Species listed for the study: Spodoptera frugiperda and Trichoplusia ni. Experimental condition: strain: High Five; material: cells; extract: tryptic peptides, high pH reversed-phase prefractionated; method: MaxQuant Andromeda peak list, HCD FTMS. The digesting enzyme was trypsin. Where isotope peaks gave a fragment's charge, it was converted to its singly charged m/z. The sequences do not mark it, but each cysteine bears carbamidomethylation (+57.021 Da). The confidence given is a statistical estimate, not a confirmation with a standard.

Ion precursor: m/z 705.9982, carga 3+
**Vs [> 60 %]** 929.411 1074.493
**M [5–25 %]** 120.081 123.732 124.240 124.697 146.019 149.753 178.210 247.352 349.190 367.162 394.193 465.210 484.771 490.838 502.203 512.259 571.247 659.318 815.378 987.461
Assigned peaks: 349.190: y3 +MAK; 512.259: y4 +Y; 659.318: y5 +F; 987.461: y8 +NDV; 1074.493: y9 +S; 571.247: b5; 929.411: b8 +PFN; 465.210: b8++; 120.081: immonium F
Assignment: SPDRDPFNISNDVFYMAK
Assignment confidence: 90%
Mods: none
Calculated mass: 2114.9731 Da
Share of listed intensity explained: 68%
Backbone bonds with an ion: 7 of 17
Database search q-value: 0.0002
Residues the ladder does not order: S1-D5, P6-N8, N11-V13, M16-K18